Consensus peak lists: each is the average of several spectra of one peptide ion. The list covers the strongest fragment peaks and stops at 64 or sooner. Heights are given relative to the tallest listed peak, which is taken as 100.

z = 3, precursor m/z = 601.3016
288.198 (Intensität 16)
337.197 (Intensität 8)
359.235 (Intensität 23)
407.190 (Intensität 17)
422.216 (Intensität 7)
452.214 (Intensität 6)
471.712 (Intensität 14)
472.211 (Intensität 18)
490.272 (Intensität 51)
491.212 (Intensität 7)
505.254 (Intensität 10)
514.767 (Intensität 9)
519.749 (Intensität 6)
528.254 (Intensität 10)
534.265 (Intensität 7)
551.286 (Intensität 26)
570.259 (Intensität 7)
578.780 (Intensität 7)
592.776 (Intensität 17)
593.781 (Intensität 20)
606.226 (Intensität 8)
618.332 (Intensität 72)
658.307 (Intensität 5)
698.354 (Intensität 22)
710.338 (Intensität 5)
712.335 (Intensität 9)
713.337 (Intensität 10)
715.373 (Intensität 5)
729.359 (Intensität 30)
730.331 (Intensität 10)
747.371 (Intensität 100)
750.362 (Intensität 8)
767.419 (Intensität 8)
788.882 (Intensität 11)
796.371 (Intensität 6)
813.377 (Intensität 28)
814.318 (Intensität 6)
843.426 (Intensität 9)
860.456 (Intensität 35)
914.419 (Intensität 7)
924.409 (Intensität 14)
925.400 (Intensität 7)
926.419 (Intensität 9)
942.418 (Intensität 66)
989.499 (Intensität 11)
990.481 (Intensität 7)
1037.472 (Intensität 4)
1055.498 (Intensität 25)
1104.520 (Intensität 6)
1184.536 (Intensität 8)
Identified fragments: y_2 (288.198); y_3 (359.235); y_4 (490.272); y_5 (618.332); y_6 (747.371); y_7 (860.456); y_8 (989.499); y_9 (1104.520); b_3 (337.197); b_4 (452.214); b_5 (551.286); b_6 (698.354); b_7 (813.377); b_7^2+ (407.190); b_8 (942.418); b_8^2+ (471.712); b_9 (1055.498); b_9^2+ (528.254); b_10 (1184.536); b_10^2+ (592.776); y_6-18 (729.359); y_7-17 (843.426); y_7-17^2+ (422.216); b_5-17 (534.265); b_8-18 (924.409); b_8-17 (925.400); b_9-18 (1037.472); b_9-17^2+ (519.749); a_8 (914.419); internal VFDE (491.212)
Matches:
* KHADVFDELEQMALR, probability 0.99
Mods: none; Elemental formula: C78H124N22O25S; Calculated monoisotopic mass: 1800.8829 Da; Stretches of unproven order: K1-A3, L14-R15

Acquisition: Source species: Zea mays. For these spectra the fragmentation method was CID.